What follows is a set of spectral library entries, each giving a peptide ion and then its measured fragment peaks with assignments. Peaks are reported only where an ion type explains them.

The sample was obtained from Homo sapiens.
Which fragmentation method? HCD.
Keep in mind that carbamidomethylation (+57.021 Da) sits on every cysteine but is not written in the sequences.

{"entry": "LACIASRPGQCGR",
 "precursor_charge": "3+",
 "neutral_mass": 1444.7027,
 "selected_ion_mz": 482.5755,
 "mz_values": [112.087, 133.043, 157.133, 158.092, 159.077, 175.119, 185.128, 204.081, 232.075, 246.127, 274.122, 315.178, 317.164, 337.655, 345.159, 415.706, 421.201, 428.261, 459.222, 485.735, 486.228, 494.740, 542.773, 551.282, 622.293, 622.788, 631.297, 658.307, 666.816, 674.303, 900.410, 971.445],
 "intensity_values": [19, 260, 343, 13, 13, 28, 194, 16, 56, 219, 53, 21, 26, 20, 154, 22, 68, 10, 148, 15, 17, 842, 12, 592, 14, 28, 999, 12, 520, 105, 19, 39],
 "annotation": ["imm. R-NH3", "imm. C(cam)", "a2", "y1-NH3", "internal AS", "y1", "b2", "internal AC-CO", "internal AC", "internal CI-CO", "internal CI", "internal ASR", "a3", "y6^2+", "b3", "y7^2+", "y11^3+", "internal IASR", "y8^2+", "y9-H2O^2+", "y9-NH3^2+", "y9^2+", "y10-NH3^2+", "y10^2+", "y11-H2O^2+", "y11-NH3^2+", "y11^2+", "y12-NH3^2+", "y12^2+", "y6", "y8-NH3", "y9-NH3"]}
How sure: almost certain